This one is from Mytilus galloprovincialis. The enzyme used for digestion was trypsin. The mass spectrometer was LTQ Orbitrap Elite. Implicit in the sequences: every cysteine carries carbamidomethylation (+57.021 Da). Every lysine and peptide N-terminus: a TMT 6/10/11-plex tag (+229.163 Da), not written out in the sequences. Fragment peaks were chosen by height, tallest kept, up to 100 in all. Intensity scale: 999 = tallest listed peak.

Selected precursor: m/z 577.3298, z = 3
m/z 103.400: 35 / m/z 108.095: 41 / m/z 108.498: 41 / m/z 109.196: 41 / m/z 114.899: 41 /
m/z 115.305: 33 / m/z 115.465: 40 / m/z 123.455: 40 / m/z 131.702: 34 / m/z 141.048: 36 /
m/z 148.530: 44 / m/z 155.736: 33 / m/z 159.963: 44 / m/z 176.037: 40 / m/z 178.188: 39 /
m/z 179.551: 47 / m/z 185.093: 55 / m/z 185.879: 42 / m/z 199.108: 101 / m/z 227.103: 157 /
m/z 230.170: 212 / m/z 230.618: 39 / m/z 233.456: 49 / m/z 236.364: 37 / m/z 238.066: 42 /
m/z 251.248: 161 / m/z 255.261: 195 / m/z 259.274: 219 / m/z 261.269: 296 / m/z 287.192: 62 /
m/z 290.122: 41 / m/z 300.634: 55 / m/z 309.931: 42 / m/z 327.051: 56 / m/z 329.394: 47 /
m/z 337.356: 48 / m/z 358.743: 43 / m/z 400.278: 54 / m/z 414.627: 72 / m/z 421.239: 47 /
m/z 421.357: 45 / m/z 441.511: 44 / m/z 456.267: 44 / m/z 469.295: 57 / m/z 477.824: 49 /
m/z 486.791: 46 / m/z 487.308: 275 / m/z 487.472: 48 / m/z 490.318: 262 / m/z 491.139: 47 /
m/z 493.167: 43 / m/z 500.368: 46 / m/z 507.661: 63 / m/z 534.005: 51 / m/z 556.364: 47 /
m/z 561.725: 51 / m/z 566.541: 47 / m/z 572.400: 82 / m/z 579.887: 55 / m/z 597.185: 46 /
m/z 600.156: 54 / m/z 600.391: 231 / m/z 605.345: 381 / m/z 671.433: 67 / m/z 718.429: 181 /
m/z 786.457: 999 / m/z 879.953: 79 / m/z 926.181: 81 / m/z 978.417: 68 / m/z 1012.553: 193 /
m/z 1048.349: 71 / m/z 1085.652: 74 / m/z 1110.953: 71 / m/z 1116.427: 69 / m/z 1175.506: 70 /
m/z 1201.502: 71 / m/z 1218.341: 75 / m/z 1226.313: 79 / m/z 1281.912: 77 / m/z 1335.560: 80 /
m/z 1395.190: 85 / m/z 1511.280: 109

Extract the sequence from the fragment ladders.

The neutral mass is 1728.968 Da for the 3+ precursor at m/z 577.3298.

From the C-terminus, the y series, with water plus one proton (19.018) as its origin:
y2 490.318: +471.300 = possibly K(+229.16) + N
y3 605.345: +115.027 = D
y4 718.429: +113.084 = L/I
Whole peptide (MH+) minus the last y ion: 1011.55 = a gap (residues unknown)

Reading from the N-terminal end, the b series starts at a proton (1.007):
b1 287.192: +286.185 = G with the terminal +229.16
b2 400.278: +113.086 = L/I
b3 487.308: +87.030 = S
b4 600.391: +113.083 = L/I
b5 671.433: +71.042 = A
b6 786.457: +115.024 = D
b8 1012.553: +226.096 = possibly E + P

Combined: GLSLAD[226.096]LD[471.300]. These steps give only the mass of each gap. Leu and Ile weigh the same, so both are written L.

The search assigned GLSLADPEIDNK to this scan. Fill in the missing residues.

- PE: calculated 226.095, observed 226.096
- NK[TMT6plex]: calculated 471.301, observed 471.300
Calculated mass 1728.966 Da; observed 1728.968 Da.

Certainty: 99%
Peak assignments:
- 490.318: y2
- 605.345: y3
- 718.429: y4
- 287.192: b1
- 400.278: b2
- 487.308: b3
- 600.391: b4
- 671.433: b5
- 786.457: b6
- 1012.553: b8
- 469.295: b3-H2O
- 572.400: a4
- 230.170: cleaved tag